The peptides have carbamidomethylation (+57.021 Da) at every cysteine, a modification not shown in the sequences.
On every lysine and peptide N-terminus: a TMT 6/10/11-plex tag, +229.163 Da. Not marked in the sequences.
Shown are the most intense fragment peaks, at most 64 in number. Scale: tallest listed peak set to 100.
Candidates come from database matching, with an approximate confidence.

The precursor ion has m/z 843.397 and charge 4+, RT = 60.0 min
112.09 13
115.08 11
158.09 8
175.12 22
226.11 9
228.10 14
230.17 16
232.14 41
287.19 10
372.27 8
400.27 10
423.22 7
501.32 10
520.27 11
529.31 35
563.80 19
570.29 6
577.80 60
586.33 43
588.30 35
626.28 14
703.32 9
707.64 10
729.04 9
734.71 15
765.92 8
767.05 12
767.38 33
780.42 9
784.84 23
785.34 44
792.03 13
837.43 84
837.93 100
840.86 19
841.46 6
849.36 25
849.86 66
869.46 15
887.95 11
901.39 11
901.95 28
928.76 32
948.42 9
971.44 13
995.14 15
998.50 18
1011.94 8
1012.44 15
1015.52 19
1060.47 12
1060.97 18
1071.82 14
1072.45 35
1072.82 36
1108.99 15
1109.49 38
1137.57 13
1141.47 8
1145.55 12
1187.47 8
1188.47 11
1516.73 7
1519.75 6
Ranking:
* GLEGPWERPPPLDEPQRDGNS[Dehydrated]EDQVEGR (leaning)
* GLEGPWERPPPLDEPQRDGNSE[Dehydrated]DQVEGR (doubtful)
The doubt is over which residue is modified.
Source protein: Protein phosphatase 1 regulatory subunit 1B (Ppp1r1b, Q60829) | Precursor neutral mass: 3369.559 Da
Annotated peaks under the best match:
112.09 13 Imm-R-NH3
115.08 11 unassigned
158.09 8 y_1-NH3
175.12 22 y_1
226.11 9 int. PQ
228.10 14 unassigned
230.17 16 whole tag
232.14 41 y_2
287.19 10 b_1
372.27 8 a_2
400.27 10 b_2
423.22 7 int. PPLD
501.32 10 a_3
520.27 11 int. PPPLD
529.31 35 b_3
563.80 19 unassigned
570.29 6 y_5-H2O
577.80 60 b_8^2+
586.33 43 b_4
588.30 35 y_5
626.28 14 unassigned
703.32 9 y_6
707.64 10 unassigned
729.04 9 unassigned
734.71 15 unassigned
765.92 8 unassigned
767.05 12 b_18^3+
767.38 33 b_18^3+ iso1
780.42 9 unassigned
784.84 23 y_14^2+
785.34 44 unassigned
792.03 13 unassigned
837.43 84 b_13^2+
837.93 100 b_13^2+ iso1
840.86 19 y_15-NH3^2+
841.46 6 a_6
849.36 25 y_15^2+
849.86 66 unassigned
869.46 15 b_6
887.95 11 unassigned
901.39 11 y_8
901.95 28 b_14^2+
928.76 32 unassigned
948.42 9 unassigned
971.44 13 unassigned
995.14 15 unassigned
998.50 18 b_7
1011.94 8 y_18^2+
1012.44 15 y_18^2+ iso1
1015.52 19 unassigned
1060.47 12 y_19^2+
1060.97 18 y_19^2+ iso1
1071.82 14 unassigned
1072.45 35 y_10
1072.82 36 unassigned
1108.99 15 y_20^2+
1109.49 38 y_20^2+ iso1
1137.57 13 b_8-NH3
1141.47 8 unassigned
1145.55 12 unassigned
1187.47 8 y_11
1188.47 11 unassigned
1516.73 7 unassigned
1519.75 6 unassigned

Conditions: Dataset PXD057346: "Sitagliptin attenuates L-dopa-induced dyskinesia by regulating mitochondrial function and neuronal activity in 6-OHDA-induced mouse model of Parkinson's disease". The sample was obtained from Mus musculus. The sample: run type: fraction series; material: striatum; mixed conditions: vehicle + L-dopa and sitagliptin + L-dopa; fraction: fraction 03. Enzyme used for proteolysis: trypsin. The measurements used Orbitrap Exploris 240 as the mass spectrometer and HCD for fragmentation.